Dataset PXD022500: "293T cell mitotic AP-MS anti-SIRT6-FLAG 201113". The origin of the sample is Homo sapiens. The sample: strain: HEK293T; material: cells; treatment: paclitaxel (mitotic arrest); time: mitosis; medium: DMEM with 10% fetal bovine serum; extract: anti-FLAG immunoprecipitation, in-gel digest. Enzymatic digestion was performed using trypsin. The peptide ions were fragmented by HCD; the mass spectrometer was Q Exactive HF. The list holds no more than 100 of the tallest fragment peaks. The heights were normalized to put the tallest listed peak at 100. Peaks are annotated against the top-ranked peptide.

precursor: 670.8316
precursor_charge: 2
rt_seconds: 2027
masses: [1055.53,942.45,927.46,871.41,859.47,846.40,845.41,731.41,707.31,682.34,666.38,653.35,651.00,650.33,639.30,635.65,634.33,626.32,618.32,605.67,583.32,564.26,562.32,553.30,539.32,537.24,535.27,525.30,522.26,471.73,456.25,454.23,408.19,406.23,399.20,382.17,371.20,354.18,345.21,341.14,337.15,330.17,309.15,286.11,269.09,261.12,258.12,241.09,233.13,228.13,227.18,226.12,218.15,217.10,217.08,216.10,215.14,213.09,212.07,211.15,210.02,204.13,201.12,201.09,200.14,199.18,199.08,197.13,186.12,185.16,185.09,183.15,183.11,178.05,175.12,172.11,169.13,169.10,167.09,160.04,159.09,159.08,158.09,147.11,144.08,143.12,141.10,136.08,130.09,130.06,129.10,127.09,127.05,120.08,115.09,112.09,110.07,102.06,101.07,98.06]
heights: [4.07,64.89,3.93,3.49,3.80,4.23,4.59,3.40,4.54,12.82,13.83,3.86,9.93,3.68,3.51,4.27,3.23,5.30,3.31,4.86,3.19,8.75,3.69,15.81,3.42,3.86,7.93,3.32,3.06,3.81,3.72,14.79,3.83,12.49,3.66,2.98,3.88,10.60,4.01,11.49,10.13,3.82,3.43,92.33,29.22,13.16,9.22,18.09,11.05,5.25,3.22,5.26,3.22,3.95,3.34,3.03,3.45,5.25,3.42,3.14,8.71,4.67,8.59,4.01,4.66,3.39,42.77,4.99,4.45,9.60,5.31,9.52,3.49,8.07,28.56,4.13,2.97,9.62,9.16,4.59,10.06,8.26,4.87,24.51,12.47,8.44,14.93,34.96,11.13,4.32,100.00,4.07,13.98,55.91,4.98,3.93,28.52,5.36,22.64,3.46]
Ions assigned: immonium E = 102.06, immonium F = 120.08, y1-H2O = 129.10, y1-NH3 = 130.09, immonium Y = 136.08, a1 = 144.08, y1 = 147.11, y2-H2O = 200.14, y2-NH3 = 201.12, y2 = 218.15, a2 = 258.12, b2-NH3 = 269.09, b2 = 286.11, a3 = 371.20, b3-NH3 = 382.17, b3 = 399.20, y4 = 406.23, internal PYF = 408.19, y8++ = 471.73, y5 = 535.27, y6 = 682.34, y7 = 845.41, y8 = 942.45, y9 = 1055.53
Sequence: [Carbamidomethyl]-NNIPYFETSAK 0.65